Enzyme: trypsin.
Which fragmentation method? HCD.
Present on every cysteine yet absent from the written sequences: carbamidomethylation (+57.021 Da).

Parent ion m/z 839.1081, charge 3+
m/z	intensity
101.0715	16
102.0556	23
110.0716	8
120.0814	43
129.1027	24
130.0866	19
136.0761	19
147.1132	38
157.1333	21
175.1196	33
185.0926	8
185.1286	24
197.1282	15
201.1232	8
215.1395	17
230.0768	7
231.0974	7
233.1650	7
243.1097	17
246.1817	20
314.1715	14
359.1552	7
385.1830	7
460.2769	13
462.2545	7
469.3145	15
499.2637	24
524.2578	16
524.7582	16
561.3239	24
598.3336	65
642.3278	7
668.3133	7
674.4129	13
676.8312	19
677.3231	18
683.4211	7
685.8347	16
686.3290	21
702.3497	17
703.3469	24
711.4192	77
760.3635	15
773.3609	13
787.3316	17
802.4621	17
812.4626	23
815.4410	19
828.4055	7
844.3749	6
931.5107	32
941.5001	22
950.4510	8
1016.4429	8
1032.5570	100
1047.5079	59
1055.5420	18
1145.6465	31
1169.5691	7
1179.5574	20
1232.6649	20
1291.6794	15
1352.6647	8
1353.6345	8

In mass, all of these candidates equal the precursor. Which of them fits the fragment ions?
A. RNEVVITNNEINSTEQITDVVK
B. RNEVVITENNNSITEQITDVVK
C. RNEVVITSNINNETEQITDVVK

Which one? B, RNEVVITENNNSITEQITDVVK. Matching the b and y ions to the spectrum gives 13 for A, 19 for B and 12 for C.

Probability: 99%
Annotation: 101.0715 immonium Q | 102.0556 immonium E | 129.1027 y1-H2O | 130.0866 y1-NH3 | 147.1132 y1 | 197.1282 internal IT-H2O | 201.1232 internal SI | 215.1395 internal IT | 231.0974 internal TE | 246.1817 y2 | 314.1715 internal DVV | 359.1552 internal TEQ | 460.2769 y4 | 462.2545 b8-H2O++ | 499.2637 b4 | 561.3239 y5 | 598.3336 b5 | 642.3278 b11++ | 674.4129 y6 | 676.8312 b12-H2O++ | 677.3231 b12-NH3++ | 683.4211 a6 | 685.8347 b12++ | 711.4192 b6 | 802.4621 y7 | 812.4626 b7 | 931.5107 y8 | 941.5001 b8 | 1032.5570 y9 | 1055.5420 b9 | 1145.6465 y10 | 1169.5691 b10 | 1232.6649 y11 | 1352.6647 b12-H2O | 1353.6345 b12-NH3